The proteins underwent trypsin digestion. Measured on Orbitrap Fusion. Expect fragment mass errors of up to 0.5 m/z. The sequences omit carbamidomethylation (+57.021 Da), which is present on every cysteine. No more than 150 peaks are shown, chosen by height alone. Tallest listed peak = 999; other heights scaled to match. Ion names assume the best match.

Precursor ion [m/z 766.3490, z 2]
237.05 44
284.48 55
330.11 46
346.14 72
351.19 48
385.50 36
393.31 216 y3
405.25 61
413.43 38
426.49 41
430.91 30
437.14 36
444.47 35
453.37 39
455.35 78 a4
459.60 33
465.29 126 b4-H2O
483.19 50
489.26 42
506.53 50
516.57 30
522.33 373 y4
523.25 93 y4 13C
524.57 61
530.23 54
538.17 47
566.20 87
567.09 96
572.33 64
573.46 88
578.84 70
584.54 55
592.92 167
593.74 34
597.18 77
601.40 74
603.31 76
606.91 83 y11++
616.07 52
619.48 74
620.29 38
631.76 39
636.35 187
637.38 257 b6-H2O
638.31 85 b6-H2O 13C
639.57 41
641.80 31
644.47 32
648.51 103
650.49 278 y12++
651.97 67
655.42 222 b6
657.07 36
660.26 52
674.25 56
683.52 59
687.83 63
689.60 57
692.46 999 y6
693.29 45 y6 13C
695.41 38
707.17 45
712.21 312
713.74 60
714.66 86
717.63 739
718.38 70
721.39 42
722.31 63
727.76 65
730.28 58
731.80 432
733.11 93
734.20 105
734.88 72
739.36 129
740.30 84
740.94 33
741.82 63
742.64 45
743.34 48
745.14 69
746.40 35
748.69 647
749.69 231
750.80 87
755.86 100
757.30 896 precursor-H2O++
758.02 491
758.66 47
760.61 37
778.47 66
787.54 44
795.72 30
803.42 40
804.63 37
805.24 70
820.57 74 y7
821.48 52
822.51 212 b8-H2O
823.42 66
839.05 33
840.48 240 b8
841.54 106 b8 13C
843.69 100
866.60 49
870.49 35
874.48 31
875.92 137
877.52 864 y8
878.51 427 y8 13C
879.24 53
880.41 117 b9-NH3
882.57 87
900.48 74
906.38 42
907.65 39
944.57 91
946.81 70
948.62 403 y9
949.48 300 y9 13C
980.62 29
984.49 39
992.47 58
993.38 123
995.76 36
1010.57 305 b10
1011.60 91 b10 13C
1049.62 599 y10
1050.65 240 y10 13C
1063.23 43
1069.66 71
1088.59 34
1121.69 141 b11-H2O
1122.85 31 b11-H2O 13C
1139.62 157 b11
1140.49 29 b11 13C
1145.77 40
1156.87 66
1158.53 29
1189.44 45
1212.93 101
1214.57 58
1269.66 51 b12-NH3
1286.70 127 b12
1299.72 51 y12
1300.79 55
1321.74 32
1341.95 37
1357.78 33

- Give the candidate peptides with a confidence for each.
  MTSYTAGQGIEM[Oxidation]AR 99%

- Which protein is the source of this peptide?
  Solute-binding protein family 5 domain-containing protein (B2M23_08295, A0AAC9QU12), residues 210 to 223 (other genes whose proteins hold it: 2).

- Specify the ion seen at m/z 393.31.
  You are looking at y3 at m/z 393.31, which corresponds to the last 3 residues (MAR), charge 1+.

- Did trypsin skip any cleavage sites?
  None.